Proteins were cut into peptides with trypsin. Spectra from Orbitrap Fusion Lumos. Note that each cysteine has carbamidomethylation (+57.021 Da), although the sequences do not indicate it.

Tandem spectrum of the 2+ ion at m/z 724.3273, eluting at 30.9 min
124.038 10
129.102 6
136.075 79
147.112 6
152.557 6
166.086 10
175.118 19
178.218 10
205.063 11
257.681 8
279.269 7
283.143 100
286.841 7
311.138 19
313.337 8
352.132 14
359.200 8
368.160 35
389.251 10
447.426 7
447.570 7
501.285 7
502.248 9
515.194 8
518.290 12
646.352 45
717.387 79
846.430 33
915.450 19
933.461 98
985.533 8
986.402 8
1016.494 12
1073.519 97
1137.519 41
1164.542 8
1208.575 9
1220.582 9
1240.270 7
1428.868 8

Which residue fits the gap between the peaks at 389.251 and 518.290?
They sit 129.039 apart, and that matches glutamate (E) (residue mass 129.043).

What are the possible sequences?
YFGM[+15.9949]SEAGAETIR
Assignment confidence: confident, 99%
Could also be: none

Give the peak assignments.
| m/z | ion |
|---|---|
| 136.075 | Y immonium |
| 175.118 | y1 |
| 205.063 | int(GM[+15.9949]) |
| 283.143 | a2 |
| 311.138 | b2 |
| 352.132 | int(FGM[+15.9949]) |
| 359.200 | y7(2+) |
| 368.160 | b3 |
| 389.251 | y3 |
| 515.194 | b4 |
| 518.290 | y4 |
| 646.352 | y6 |
| 717.387 | y7 |
| 846.430 | y8 |
| 915.450 | y9-18 |
| 933.461 | y9 |
| 1016.494 | y10-64 |
| 1073.519 | y11-64 |
| 1137.519 | y11 |
| 1220.582 | y12-64 |

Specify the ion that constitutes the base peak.
m/z 283.143 is due to a2, that is, the first 2 residues (YF), charge 1+, minus CO.

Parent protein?
Aldo/keto reductase (Fjoh_0168, A5FNK4), residues 148 to 160.

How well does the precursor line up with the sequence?
The computed m/z is 724.3297; the error is therefore -3.4 ppm.

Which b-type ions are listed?
b2, b3 and b4.